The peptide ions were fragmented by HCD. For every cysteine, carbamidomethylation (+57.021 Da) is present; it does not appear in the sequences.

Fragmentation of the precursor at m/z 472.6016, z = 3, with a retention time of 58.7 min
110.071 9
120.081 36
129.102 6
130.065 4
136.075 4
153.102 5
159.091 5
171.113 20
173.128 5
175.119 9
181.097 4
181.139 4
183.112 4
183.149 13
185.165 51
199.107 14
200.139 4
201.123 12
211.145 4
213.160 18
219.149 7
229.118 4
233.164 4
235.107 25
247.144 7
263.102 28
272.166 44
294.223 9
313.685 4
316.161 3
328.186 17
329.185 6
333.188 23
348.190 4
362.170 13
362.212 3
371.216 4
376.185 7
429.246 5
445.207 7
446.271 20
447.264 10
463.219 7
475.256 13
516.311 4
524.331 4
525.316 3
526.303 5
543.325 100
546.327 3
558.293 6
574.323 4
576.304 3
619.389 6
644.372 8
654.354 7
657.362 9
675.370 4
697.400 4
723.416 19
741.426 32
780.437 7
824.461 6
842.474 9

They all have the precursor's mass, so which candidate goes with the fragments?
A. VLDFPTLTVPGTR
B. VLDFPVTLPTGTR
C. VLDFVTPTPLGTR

C; VLDFVTPTPLGTR. Looking at matched b and y ions, we get 5 for A, 6 for B and 14 for C.

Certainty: very high, 99%
Matched peaks:
imm. F: 120.08
int LG: 171.11
int VT-28: 173.13
y1: 175.12
int TP-18: 181.10
int VT-18: 183.11
int PL-28: 183.15
a2: 185.17
int TP: 199.11
int VT: 201.12
int PL: 211.15
b2: 213.16
int FV-28: 219.15
int LD: 229.12
int DF-28: 235.11
int FV: 247.14
int DF: 263.10
y5(2+): 272.17
y6-18(2+): 313.69
y3-17: 316.16
b3: 328.19
y3: 333.19
int FVT: 348.19
int DFV: 362.17
y7-18(2+): 362.21
y7(2+): 371.22
int LDF: 376.19
y4-17: 429.25
y4: 446.27
int DFVT: 463.22
b4: 475.26
y5-18: 525.32
y5-17: 526.30
y5: 543.33
a5: 546.33
b5: 574.32
y6: 644.37
b6-18: 657.36
b6: 675.37
y7-18: 723.42
y7: 741.43
y8-18: 824.46
y8: 842.47